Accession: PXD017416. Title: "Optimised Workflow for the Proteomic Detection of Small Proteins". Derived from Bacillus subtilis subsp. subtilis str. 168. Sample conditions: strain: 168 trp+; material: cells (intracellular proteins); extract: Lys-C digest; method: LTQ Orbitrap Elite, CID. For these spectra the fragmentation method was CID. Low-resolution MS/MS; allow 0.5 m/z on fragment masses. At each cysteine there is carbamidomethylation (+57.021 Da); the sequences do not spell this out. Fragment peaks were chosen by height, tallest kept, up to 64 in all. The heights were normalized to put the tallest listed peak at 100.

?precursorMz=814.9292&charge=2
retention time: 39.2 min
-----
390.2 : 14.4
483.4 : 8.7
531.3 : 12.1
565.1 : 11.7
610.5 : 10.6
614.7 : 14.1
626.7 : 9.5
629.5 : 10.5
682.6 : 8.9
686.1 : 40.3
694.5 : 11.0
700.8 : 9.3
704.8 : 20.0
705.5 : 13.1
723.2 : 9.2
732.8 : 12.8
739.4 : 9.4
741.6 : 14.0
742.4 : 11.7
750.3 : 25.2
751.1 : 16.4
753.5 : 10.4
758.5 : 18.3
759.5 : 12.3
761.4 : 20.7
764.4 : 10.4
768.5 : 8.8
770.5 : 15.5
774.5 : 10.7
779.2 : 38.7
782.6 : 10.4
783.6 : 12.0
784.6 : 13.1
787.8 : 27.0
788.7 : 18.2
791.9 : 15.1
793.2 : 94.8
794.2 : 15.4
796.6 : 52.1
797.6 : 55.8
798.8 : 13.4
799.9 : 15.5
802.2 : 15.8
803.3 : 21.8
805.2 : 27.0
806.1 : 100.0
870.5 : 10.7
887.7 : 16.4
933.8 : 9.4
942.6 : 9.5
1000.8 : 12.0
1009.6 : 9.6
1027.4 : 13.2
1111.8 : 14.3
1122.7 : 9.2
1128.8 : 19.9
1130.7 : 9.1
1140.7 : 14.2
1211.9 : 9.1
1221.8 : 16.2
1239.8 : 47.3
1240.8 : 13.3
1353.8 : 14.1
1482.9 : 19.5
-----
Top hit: EELEQIERIVNEK
Certainty: 99%
Modifications: none
Chemical formula: C69H117N19O26
Calculated monoisotopic mass: 1627.8417 Da
Explained intensity: 35%
Cleavages seen: 9 of 12
Protein match: Alanine--tRNA ligase (alaS, O34526)
Species: Bacillus subtilis
Measured neutral mass: 1627.844 Da
Ions assigned:
-----
390.2 : 14.4 (y3)
483.4 : 8.7 (b4-H2O)
531.3 : 12.1 (unknown)
565.1 : 11.7 (y9 2+)
610.5 : 10.6 (unknown)
614.7 : 14.1 (unknown)
626.7 : 9.5 (unknown)
629.5 : 10.5 (b5 or y10 2+)
682.6 : 8.9 (unknown)
686.1 : 40.3 (y11 2+)
694.5 : 11.0 (unknown)
700.8 : 9.3 (unknown)
704.8 : 20.0 (unknown)
705.5 : 13.1 (unknown)
723.2 : 9.2 (unknown)
732.8 : 12.8 (unknown)
739.4 : 9.4 (unknown)
741.6 : 14.0 (y6-NH3 or y12-H2O 2+)
742.4 : 11.7 (unknown)
750.3 : 25.2 (unknown)
751.1 : 16.4 (unknown)
753.5 : 10.4 (unknown)
758.5 : 18.3 (y6)
759.5 : 12.3 (unknown)
761.4 : 20.7 (unknown)
764.4 : 10.4 (unknown)
768.5 : 8.8 (unknown)
770.5 : 15.5 (unknown)
774.5 : 10.7 (unknown)
779.2 : 38.7 (unknown)
782.6 : 10.4 (unknown)
783.6 : 12.0 (unknown)
784.6 : 13.1 (unknown)
787.8 : 27.0 (unknown)
788.7 : 18.2 (unknown)
791.9 : 15.1 (unknown)
793.2 : 94.8 (unknown)
794.2 : 15.4 (unknown)
796.6 : 52.1 (unknown)
797.6 : 55.8 (unknown)
798.8 : 13.4 (unknown)
799.9 : 15.5 (unknown)
802.2 : 15.8 (unknown)
803.3 : 21.8 (unknown)
805.2 : 27.0 (unknown)
806.1 : 100.0 (precursor-H2O 2+)
870.5 : 10.7 (y7-NH3)
887.7 : 16.4 (y7)
933.8 : 9.4 (unknown)
942.6 : 9.5 (unknown)
1000.8 : 12.0 (y8)
1009.6 : 9.6 (b8-H2O)
1027.4 : 13.2 (unknown)
1111.8 : 14.3 (unknown)
1122.7 : 9.2 (b9-H2O)
1128.8 : 19.9 (y9)
1130.7 : 9.1 (unknown)
1140.7 : 14.2 (b9)
1211.9 : 9.1 (unknown)
1221.8 : 16.2 (b10-H2O)
1239.8 : 47.3 (b10)
1240.8 : 13.3 (b10 13C)
1353.8 : 14.1 (b11)
1482.9 : 19.5 (b12)
-----